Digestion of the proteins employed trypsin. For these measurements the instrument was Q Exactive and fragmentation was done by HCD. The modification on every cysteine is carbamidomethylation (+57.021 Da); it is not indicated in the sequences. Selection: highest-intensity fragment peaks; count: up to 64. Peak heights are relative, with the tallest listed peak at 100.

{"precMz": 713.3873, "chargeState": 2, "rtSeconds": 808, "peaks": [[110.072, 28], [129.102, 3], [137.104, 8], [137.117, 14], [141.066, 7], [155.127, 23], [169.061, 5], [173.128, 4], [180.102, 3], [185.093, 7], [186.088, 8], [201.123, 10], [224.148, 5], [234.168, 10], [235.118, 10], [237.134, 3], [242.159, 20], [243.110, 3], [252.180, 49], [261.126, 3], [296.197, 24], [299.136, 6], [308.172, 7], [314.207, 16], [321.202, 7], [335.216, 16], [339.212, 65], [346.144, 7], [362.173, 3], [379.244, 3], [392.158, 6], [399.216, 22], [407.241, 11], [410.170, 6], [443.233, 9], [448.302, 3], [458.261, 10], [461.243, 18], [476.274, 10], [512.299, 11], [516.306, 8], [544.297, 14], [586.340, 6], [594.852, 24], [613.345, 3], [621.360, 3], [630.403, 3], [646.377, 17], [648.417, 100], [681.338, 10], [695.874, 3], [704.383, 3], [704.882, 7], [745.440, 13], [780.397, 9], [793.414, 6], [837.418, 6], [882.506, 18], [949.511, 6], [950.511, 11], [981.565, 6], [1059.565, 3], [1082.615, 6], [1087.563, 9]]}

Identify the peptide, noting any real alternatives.
ANGTTVHVGIHPSK[Label:13C(6)15N(2)] (confident, 99%)

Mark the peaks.
155.127 (y1) | 242.159 (y2) | 339.212 (y3) | 476.274 (y4) | 646.377 (y6) | 745.440 (y7) | 882.506 (y8) | 981.565 (y9) | 1082.615 (y10) | 186.088 (b2) | 243.110 (b3) | 681.338 (b7) | 780.397 (b8) | 837.418 (b9) | 950.511 (b10) | 1087.563 (b11) | 137.117 (y1-H2O) | 224.148 (y2-H2O) | 321.202 (y3-H2O) | 458.261 (y4-H2O) | 169.061 (b2-NH3) | 1059.565 (a11) | 704.383 (precursor-H2O++) | 704.882 (precursor-NH3++) | 308.172 (internal-GIH) | 407.241 (internal-HVGI) | 110.072 (imm H)

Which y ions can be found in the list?
y1, y2, y3, y4, y6, y7, y8, y9 and y10.

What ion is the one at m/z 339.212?
Ion: y3. m/z: 339.212. Corresponds to the last 3 residues (PSK), charge 1+.

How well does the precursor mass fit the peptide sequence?
Expected m/z 713.3881; deviation -1.1 ppm.

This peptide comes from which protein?
Ribosomal protein uL24-like (RPL26L1, Q9UNX3), residues 90 to 103; the same sequence is also encoded elsewhere (other genes: 1).